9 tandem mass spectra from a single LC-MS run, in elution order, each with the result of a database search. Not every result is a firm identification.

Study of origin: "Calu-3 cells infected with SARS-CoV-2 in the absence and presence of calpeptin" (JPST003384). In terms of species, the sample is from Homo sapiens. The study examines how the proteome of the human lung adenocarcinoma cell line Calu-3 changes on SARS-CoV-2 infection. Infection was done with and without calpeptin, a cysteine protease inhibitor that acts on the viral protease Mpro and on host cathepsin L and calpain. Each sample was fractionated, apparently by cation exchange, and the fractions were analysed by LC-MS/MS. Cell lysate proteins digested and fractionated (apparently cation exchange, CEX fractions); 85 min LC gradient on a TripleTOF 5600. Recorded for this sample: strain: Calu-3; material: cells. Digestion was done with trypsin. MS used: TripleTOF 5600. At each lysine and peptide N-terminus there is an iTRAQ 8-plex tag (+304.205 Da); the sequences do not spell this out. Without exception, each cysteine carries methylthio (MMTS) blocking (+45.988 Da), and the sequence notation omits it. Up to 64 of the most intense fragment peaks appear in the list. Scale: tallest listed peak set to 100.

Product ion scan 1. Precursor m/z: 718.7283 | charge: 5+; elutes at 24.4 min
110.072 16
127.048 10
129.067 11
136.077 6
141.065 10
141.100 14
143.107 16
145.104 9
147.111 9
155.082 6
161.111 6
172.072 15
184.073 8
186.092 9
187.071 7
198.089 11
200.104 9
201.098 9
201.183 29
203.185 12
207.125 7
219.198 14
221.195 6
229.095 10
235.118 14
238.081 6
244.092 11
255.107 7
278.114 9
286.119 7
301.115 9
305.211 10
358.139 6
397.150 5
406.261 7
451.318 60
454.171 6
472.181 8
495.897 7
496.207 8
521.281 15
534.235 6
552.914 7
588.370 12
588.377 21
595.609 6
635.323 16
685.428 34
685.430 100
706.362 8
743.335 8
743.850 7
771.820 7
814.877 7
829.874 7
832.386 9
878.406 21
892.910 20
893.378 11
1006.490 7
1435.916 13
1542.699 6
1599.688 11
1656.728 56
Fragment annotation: 451.318 = y1 +K; 588.377 = y2 +H; 685.430 = y3 +P; 832.386 = y14++; 406.261 = b1 +T; 521.281 = b2 +D; 635.323 = b3 +N; 706.362 = b4 +A; 878.406 = b6 +GD; 1006.490 = b7 +Q; 743.335 = b14++; 1542.699 = b15 +G; 1599.688 = b16 +G; 1656.728 = b17 +G; 892.910 = b19++ +AG; 129.067 = int. AG; 172.072 = int. GGG; 187.071 = int. GE; 200.104 = int. AGA; 207.125 = int. PH-CO; 229.095 = int. GGGG; 235.118 = int. PH; 244.092 = int. DQ; 278.114 = int. NY; 301.115 = int. DNA; 358.139 = int. DNAG; 110.072 = immonium H; 136.077 = immonium Y; 305.211 = intact tag
Proposed peptides:
  TDNAGDQHGGGGGGGGGAGAAGGGGGGENYDDPHK (prob. 0.90)

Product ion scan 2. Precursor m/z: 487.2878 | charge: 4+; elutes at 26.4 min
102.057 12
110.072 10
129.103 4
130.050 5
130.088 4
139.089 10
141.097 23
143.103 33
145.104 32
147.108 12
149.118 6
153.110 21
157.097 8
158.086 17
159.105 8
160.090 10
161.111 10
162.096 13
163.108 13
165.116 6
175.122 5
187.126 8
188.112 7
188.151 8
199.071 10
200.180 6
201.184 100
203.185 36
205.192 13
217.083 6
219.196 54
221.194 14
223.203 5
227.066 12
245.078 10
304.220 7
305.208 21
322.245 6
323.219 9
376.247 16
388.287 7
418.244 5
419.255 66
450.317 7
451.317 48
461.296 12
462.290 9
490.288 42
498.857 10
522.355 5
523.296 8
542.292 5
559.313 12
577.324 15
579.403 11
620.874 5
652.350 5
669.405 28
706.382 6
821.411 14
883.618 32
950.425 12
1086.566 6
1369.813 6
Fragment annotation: 451.317 = y1 +K; 883.618 = y2 +K; 498.857 = y3++ +I; 1369.813 = y6 +EDE; 419.255 = b1 +N; 490.288 = b2 +A; 577.324 = b3 +S; 559.313 = b3-H2O
Proposed peptides:
  NASEDEIKK (prob. 0.99)

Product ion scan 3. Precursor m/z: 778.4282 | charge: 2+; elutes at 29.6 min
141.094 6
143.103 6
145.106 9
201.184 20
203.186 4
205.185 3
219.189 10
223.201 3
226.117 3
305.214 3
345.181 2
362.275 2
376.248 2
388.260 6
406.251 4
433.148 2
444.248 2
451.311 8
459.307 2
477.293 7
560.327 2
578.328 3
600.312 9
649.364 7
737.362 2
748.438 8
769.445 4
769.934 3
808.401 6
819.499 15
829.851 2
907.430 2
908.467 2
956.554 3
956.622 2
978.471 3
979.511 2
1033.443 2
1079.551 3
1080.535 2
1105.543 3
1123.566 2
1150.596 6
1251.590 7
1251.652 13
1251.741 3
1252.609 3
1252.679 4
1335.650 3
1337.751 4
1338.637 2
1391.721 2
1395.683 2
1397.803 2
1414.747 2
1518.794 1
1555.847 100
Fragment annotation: 451.311 = y1 +K; 600.312 = y2 +C; 737.362 = y3 +H; 808.401 = y4 +A; 1079.551 = y7 +TAV; 1150.596 = y8 +A; 406.251 = b1 +T; 477.293 = b2 +A; 649.364 = b4 +TA; 748.438 = b5 +V; 819.499 = b6 +A; 956.554 = b7 +H; 1105.543 = b8 +C; 560.327 = b3-H2O; 1555.847 = precursor
Proposed peptides:
  TATAVAHCK (prob. 0.99)

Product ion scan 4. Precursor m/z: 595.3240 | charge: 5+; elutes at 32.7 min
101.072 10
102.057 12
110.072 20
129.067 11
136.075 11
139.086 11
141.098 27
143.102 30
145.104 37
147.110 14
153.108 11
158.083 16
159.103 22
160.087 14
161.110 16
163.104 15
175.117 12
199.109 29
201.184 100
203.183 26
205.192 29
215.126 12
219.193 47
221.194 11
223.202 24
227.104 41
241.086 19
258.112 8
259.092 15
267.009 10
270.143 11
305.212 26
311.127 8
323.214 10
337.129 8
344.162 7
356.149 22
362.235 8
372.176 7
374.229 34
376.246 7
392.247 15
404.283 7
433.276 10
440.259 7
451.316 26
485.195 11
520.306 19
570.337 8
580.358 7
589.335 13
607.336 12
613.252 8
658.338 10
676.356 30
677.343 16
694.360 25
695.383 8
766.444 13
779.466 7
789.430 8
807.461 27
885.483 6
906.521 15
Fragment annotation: 451.316 = y1 +K; 580.358 = y2 +E; 789.430 = y16+++; 392.247 = b1 +S; 520.306 = b2 +Q; 607.336 = b3 +S; 694.360 = b4 +S; 807.461 = b5 +I; 906.521 = b6 +V; 589.335 = b3-H2O; 676.356 = b4-H2O; 677.343 = b4-NH3; 101.072 = immonium Q; 305.212 = intact tag
Proposed peptides:
  SQSSIVPEEEQAANKGEEK (prob. 0.90)

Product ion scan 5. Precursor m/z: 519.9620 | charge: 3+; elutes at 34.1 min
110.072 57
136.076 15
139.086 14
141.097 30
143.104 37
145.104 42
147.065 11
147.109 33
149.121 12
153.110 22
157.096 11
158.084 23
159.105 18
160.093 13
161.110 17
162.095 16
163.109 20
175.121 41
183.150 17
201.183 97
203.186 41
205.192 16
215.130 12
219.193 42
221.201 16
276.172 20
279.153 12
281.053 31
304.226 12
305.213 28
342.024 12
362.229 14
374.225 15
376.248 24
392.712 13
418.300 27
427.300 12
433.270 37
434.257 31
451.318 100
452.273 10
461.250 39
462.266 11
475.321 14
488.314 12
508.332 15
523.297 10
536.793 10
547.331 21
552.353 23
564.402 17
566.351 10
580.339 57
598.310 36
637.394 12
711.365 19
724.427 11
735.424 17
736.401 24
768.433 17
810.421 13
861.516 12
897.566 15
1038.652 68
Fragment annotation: 175.121 = y1 +R; 461.250 = y5; 598.310 = y6 +H; 376.248 = b1 +A; 433.270 = b2 +G; 580.339 = b3 +F; 861.516 = b6 +PLA; 552.353 = a3; 110.072 = immonium H; 305.213 = intact tag
Proposed peptides:
  AGFPLAVHSGAAR (prob. 0.75)

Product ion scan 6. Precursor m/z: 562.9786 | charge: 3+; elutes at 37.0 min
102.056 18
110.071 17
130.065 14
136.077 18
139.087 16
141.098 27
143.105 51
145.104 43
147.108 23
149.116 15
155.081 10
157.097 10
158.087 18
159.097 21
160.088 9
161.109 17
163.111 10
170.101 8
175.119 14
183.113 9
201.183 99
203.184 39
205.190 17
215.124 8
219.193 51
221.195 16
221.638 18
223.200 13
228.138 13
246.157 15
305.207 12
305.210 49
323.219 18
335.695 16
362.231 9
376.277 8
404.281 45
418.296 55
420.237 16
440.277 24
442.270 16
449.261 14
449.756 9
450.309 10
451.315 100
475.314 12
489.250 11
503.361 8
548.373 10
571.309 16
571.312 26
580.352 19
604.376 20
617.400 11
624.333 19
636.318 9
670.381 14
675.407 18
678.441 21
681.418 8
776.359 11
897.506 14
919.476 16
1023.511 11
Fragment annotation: 451.315 = y1 +K; 580.352 = y2 +E; 681.418 = y3 +T; 418.296 = b1 +L; 604.376 = b2 +W; 675.407 = b3 +A; 919.476 = b5 +ED; 305.210 = intact tag
Proposed peptides:
  LWAEDSTEK (prob. 0.90)

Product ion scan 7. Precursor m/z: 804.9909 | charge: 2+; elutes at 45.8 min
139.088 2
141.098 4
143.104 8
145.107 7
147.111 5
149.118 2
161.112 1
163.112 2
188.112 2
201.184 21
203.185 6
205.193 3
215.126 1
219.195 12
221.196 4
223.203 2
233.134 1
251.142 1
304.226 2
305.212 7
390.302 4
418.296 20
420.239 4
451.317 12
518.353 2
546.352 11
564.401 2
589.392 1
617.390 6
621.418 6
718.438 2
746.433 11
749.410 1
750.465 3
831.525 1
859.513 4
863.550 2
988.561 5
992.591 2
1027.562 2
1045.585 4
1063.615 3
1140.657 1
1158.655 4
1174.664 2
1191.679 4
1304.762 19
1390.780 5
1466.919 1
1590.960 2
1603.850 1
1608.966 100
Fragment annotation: 451.317 = y1 +K; 564.401 = y2 +L; 621.418 = y3 +G; 750.465 = y4 +E; 863.550 = y5 +I; 992.591 = y6 +E; 1063.615 = y7 +A; 1191.679 = y8 +Q; 418.296 = b1 +L; 546.352 = b2 +Q; 617.390 = b3 +A; 746.433 = b4 +E; 859.513 = b5 +I; 988.561 = b6 +E; 1045.585 = b7 +G; 1158.655 = b8 +L; 1174.664 = y8-NH3; 1027.562 = b7-H2O; 1140.657 = b8-H2O; 390.302 = a1; 518.353 = a2; 589.392 = a3; 718.438 = a4; 831.525 = a5; 1608.966 = precursor; 305.212 = intact tag
Proposed peptides:
  LQAEIEGLK (prob. 0.99)

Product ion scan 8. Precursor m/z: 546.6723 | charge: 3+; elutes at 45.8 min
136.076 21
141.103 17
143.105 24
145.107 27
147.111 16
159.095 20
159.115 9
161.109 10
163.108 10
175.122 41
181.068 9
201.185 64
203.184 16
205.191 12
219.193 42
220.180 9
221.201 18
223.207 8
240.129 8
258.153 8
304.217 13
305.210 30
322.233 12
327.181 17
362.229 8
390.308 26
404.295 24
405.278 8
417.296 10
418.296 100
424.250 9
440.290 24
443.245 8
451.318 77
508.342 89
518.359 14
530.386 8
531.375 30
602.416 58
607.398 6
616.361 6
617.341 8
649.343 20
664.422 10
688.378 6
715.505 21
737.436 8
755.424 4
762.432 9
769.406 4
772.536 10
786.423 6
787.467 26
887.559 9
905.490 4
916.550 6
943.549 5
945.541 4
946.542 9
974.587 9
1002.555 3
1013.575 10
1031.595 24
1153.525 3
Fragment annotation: 451.318 = y1 +K; 508.342 = y2 +G; 607.398 = y3 +V; 664.422 = y4 +G; 418.296 = b1 +L; 531.375 = b2 +L; 602.416 = b3 +A; 715.505 = b4 +L; 772.536 = b5 +G; 887.559 = b6 +D; 974.587 = b7 +S; 1031.595 = b8 +G; 905.490 = y7-H2O; 1013.575 = b8-H2O; 390.308 = a1; 305.210 = intact tag
Proposed peptides:
  LLALGDSGVGK (prob. 0.99)

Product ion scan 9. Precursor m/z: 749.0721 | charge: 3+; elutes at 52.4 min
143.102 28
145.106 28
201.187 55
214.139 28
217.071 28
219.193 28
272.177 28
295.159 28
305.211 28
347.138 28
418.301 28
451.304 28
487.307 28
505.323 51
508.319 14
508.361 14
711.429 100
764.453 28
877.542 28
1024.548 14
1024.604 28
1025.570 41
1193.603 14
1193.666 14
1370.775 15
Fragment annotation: 711.429 = y3 +PYK; 418.301 = b1 +I; 505.323 = b2 +S; 764.453 = b5 +ATS; 877.542 = b6 +I; 1024.604 = b7 +F
Proposed peptides:
  ISATSIFFESM(ox)PYK (prob. 0.90)